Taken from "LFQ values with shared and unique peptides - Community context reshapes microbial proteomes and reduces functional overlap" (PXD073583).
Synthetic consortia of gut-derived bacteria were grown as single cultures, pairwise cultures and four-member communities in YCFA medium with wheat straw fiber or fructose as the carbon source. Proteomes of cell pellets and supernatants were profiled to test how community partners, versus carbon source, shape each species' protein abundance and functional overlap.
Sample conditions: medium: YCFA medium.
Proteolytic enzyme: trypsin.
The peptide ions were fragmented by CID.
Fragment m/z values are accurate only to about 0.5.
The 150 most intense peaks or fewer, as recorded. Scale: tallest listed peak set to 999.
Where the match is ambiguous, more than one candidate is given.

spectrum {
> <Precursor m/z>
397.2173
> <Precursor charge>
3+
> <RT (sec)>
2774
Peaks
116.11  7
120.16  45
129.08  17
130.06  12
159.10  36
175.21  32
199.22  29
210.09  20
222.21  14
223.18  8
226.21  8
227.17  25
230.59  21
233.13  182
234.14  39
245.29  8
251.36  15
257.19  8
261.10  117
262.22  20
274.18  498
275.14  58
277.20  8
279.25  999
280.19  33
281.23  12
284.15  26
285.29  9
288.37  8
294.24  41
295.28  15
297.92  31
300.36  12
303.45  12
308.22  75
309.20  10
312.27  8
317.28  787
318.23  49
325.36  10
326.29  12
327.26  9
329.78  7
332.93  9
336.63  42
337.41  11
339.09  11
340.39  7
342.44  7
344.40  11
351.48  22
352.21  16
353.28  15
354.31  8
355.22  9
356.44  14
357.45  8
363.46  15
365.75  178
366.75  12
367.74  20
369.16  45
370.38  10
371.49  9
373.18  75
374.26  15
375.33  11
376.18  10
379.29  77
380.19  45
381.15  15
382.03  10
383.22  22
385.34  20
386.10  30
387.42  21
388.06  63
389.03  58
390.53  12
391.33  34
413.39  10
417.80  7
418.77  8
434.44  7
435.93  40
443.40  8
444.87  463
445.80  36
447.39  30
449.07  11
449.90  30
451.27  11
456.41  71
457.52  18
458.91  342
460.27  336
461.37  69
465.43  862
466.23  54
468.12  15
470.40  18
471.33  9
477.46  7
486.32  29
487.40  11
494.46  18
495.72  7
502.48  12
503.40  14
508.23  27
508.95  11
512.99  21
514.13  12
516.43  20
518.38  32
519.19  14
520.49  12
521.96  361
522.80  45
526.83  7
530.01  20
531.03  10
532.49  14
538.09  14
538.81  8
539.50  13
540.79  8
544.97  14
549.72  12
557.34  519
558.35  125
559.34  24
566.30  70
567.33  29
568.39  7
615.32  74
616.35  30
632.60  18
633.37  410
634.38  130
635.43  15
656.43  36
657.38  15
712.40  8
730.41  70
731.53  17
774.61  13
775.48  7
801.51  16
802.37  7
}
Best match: FLKEDPWVR (0.99)
Mods: none | Elemental formula: C57H84N14O14 | Calculated monoisotopic mass: 1188.6291 Da | Mass error: +0.8 ppm | Share of listed intensity explained: 67% | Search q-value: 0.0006 | Protein's organism: Butyrivibrio fibrisolvens | Precursor neutral mass: 1188.630 Da
Peak assignments:
* 159.10 = immonium W
* 175.21 = y1
* 233.13 = a2
* 261.10 = b2
* 274.18 = y2
* 279.25 = y4^2+
* 317.28 = b5^2+
* 365.75 = b6^2+
* 458.91 = b7^2+
* 460.27 = y3
* 461.37 = y3 13C
* 465.43 = y7^2+
* 508.23 = b8^2+
* 518.38 = b4
* 519.19 = b4 13C
* 521.96 = y8^2+
* 557.34 = y4
* 558.35 = y4 13C
* 615.32 = b5-H2O
* 633.37 = b5
* 634.38 = b5 13C
* 730.41 = b6
* 731.53 = b6 13C